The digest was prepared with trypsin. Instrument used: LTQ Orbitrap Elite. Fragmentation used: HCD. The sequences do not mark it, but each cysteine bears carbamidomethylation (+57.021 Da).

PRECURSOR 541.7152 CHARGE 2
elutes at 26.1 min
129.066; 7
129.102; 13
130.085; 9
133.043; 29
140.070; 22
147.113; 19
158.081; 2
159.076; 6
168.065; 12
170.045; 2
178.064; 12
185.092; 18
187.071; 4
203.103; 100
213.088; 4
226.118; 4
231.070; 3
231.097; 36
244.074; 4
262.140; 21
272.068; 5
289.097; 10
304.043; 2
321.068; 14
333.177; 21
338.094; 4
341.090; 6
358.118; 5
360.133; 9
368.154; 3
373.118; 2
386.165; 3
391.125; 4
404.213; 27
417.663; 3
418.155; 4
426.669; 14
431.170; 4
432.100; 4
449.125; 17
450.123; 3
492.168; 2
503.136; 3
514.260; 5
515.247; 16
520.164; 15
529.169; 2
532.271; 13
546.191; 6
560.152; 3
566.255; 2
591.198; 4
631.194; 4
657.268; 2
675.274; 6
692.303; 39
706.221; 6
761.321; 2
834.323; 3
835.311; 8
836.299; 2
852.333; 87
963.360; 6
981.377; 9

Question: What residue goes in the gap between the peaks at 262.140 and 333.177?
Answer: The interval measures 71.037 and matches alanine (A), residue mass 71.037.

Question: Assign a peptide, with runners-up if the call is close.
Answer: TECCQAADK
Certainty: confident, 99%
Next best: nothing close

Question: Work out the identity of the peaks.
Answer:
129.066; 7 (unassigned)
129.102; 13 (y_1-H2O)
130.085; 9 (y_1-NH3)
133.043; 29 (C(cam) immonium)
140.070; 22 (unassigned)
147.113; 19 (y_1)
158.081; 2 (unassigned)
159.076; 6 (AD-CO internal)
168.065; 12 (unassigned)
170.045; 2 (unassigned)
178.064; 12 (unassigned)
185.092; 18 (unassigned)
187.071; 4 (AD internal)
203.103; 100 (a_2)
213.088; 4 (b_2-H2O)
226.118; 4 (unassigned)
231.070; 3 (unassigned)
231.097; 36 (b_2)
244.074; 4 (unassigned)
262.140; 21 (y_2)
272.068; 5 (unassigned)
289.097; 10 (CQ internal)
304.043; 2 (unassigned)
321.068; 14 (CC internal)
333.177; 21 (y_3)
338.094; 4 (unassigned)
341.090; 6 (unassigned)
358.118; 5 (unassigned)
360.133; 9 (CQA internal)
368.154; 3 (unassigned)
373.118; 2 (b_3-H2O)
386.165; 3 (QAAD internal)
391.125; 4 (b_3)
404.213; 27 (y_4)
417.663; 3 (y_7-H2O(2+))
418.155; 4 (y_7-NH3(2+))
426.669; 14 (y_7(2+))
431.170; 4 (CQAA internal)
432.100; 4 (unassigned)
449.125; 17 (CCQ internal)
450.123; 3 (unassigned)
492.168; 2 (unassigned)
503.136; 3 (unassigned)
514.260; 5 (y_5-H2O)
515.247; 16 (y_5-NH3)
520.164; 15 (CCQA internal)
529.169; 2 (unassigned)
532.271; 13 (y_5)
546.191; 6 (unassigned)
560.152; 3 (unassigned)
566.255; 2 (unassigned)
591.198; 4 (unassigned)
631.194; 4 (unassigned)
657.268; 2 (unassigned)
675.274; 6 (y_6-NH3)
692.303; 39 (y_6)
706.221; 6 (unassigned)
761.321; 2 (unassigned)
834.323; 3 (y_7-H2O)
835.311; 8 (y_7-NH3)
836.299; 2 (unassigned)
852.333; 87 (y_7)
963.360; 6 (y_8-H2O)
981.377; 9 (y_8)

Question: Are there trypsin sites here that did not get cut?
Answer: Missed sites: 0.

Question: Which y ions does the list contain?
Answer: y1, y2, y3, y4, y5, y6, y7 and y8.

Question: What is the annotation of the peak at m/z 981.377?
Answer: The ion y_8 accounts for m/z 981.377: the last 8 residues (ECCQAADK), charge 1+.

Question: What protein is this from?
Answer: Albumin (ALB, P02768), residues 190 to 198.